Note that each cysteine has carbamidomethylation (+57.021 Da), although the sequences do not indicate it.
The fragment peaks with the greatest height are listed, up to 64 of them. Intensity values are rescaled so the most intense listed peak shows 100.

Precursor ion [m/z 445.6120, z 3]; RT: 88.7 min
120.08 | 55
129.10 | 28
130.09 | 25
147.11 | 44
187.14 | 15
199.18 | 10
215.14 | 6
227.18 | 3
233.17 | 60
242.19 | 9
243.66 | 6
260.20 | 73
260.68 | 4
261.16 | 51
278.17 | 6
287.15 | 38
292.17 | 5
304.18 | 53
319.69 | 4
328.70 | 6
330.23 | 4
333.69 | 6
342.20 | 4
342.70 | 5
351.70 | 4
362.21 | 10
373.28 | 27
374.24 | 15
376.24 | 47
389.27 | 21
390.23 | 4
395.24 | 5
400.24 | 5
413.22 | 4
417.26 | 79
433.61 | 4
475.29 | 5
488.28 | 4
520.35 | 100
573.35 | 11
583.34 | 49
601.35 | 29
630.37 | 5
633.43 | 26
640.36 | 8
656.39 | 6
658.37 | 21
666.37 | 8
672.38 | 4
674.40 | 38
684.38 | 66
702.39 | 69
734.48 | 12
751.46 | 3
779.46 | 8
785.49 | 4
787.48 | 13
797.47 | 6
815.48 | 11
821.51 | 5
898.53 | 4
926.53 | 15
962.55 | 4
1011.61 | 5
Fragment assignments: 120.08 immonium F, 129.10 y1-H2O, 130.09 y1-NH3, 147.11 y1, 187.14 y3(2+), 199.18 int II-CO, 215.14 int TI, 227.18 int II, 233.17 int IF-CO, 242.19 y2-H2O, 260.20 y2, 260.68 y4(2+), 261.16 int IF, 287.15 b2-NH3, 292.17 b5-H2O(2+), 304.18 b2, 342.70 b6-H2O(2+), 351.70 b6(2+), 362.21 int TIF, 373.28 y3, 374.24 int IFI, 389.27 a3, 400.24 b3-NH3, 417.26 b3, 475.29 int TIFI, 520.35 y4, 573.35 a5, 583.34 b5-H2O, 601.35 b5, 633.43 y5, 674.40 a6, 684.38 b6-H2O, 702.39 b6, 734.48 y6, 787.48 a7, 797.47 b7-H2O, 815.48 b7, 821.51 y7, 962.55 b8
Proposed peptide: FRIPSTIFIIK
Probability correct: 0.99
Mods: none
Elemental formula: C66H107N15O14
Calculated mass: 1333.8122 Da
Precursor error: +1.5 ppm
Matched intensity: 85%
Bond coverage: 9 of 10
Protein match: Protein CHAPERONE-LIKE PROTEIN OF POR1, chloroplastic (KIW84_042961, A0A9D4XCA9)
Residues: 171-181
Species: Pisum sativum
Residues whose order the peaks leave open: F1-R2

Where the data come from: Taxonomy: Lathyrus oleraceus. Conditions of this sample: material: chloroplast membrane fraction; extract: sucrose gradient membrane fraction, in-gel tryptic digest. Digested with trypsin. Mass spectrometer used: Orbitrap Eclipse.